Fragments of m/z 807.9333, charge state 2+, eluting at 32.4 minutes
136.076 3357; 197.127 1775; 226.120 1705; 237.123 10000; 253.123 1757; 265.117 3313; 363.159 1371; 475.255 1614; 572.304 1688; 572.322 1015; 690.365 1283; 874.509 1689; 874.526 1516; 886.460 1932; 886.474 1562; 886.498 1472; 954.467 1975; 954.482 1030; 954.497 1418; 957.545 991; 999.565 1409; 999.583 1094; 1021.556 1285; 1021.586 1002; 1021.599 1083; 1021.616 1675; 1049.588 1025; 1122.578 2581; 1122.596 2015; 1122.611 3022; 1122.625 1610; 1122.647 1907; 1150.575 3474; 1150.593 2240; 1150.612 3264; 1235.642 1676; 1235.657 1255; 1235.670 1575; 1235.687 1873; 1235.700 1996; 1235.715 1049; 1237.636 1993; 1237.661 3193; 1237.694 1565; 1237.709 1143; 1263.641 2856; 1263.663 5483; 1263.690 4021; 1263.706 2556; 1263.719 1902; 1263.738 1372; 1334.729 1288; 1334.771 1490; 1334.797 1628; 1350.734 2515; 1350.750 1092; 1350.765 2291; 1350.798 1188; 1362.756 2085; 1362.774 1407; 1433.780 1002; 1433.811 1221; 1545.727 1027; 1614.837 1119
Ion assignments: 253.123 is y2 | 874.509 is y8 | 1021.586 is y9 | 1122.625 is y10 | 1237.661 is y11 | 1350.734 is y12 | 265.117 is b2 | 954.467 is b8 | 1150.593 is b10 | 1263.663 is b11 | 1362.756 is b12 | 1433.780 is b13 | 237.123 is a2 | 1122.596 is a10 | 1235.670 is a11 | 136.076 is imm(Y)
First choice: TYLDTFGRPVIVAY [99%]
Modified residues: none
Formula: C77H115N17O21
Explained intensity: 36%
Cleavages seen: 10 of 13
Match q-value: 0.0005
Measured neutral mass: 1613.852 Da

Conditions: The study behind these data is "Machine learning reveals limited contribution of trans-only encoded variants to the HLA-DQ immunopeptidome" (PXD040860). The sample is from Homo sapiens. Sample details: run type: fraction series; strain: IHW09090; material: HLA-homozygous B lymphoblastoid cells; medium: RPMI with 15% fetal bovine serum and sodium pyruvate; extract: HLA-DQ-bound peptides (SPVL3 antibody affinity eluate); fraction: RP-HPLC fraction 24. Data were acquired on peptides that had not been treated with a protease. The instrument was TripleTOF 5600.